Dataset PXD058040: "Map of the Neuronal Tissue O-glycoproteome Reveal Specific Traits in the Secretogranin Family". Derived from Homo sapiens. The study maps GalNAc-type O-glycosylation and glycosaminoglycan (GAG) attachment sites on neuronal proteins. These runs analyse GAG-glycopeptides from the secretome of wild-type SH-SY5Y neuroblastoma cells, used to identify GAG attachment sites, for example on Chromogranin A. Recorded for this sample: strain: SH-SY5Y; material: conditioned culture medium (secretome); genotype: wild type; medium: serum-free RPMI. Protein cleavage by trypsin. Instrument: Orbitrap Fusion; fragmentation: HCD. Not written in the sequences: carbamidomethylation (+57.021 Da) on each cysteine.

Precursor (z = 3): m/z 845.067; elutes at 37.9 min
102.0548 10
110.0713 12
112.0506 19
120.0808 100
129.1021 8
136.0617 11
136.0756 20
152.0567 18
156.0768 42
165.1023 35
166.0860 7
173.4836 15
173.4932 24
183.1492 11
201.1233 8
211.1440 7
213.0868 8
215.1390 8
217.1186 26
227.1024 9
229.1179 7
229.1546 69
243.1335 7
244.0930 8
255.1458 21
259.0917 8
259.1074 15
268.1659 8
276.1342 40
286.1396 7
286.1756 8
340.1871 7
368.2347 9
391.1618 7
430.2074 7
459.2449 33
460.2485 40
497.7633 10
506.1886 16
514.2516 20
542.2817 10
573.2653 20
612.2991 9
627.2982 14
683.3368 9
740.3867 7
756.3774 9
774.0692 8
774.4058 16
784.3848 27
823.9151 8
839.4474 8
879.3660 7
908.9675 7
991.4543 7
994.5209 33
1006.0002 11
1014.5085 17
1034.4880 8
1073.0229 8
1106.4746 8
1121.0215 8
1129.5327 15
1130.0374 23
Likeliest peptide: FQDDPDGLHQLDGTPLTAEDIVH (very likely, 90%)
Mods: none | Formula: C110H165N29O40 | Calculated mass: 2532.1769 Da | Intensity explained: 44% | Bond coverage: 9 of 22 | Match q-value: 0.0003 | Protein match: Secretogranin-3 (SCG3, Q8WXD2) | Position in protein: 131-153 | Precursor neutral mass: 2532.179 Da | Cleavage: one end was not made by the enzyme | Order not shown by the fragments: F1-Q2, P5-T14, P15-L16, E19-I21
Peaks accounted for:
| m/z | ion |
|---|---|
| 120.0808 | imm(F) |
| 156.0768 | y1 |
| 276.1342 | b2 |
| 994.5209 | y9 |
| 784.3848 | y7 |
| 1130.0374 | y21 2+ iso1 |
| 255.1458 | y2 |
| 1014.5085 | y19 2+ |
| 506.1886 | b4 |
| 1129.5327 | y21 2+ |
| 259.1074 | b2-NH3 |
| 627.2982 | PLTAED internal |
| 110.0713 | imm(H) |
| 1006.0002 | y19-NH3 2+ |
| 497.7633 | y9 2+ |
| 102.0548 | imm(E) |
| 683.3368 | y6 |
| 612.2991 | y5 |
| 1121.0215 | y21-NH3 2+ |
| 268.1659 | LTA-H2O internal |
| 286.1756 | LTA internal |
| 391.1618 | b3 |
| 286.1396 | DGL internal |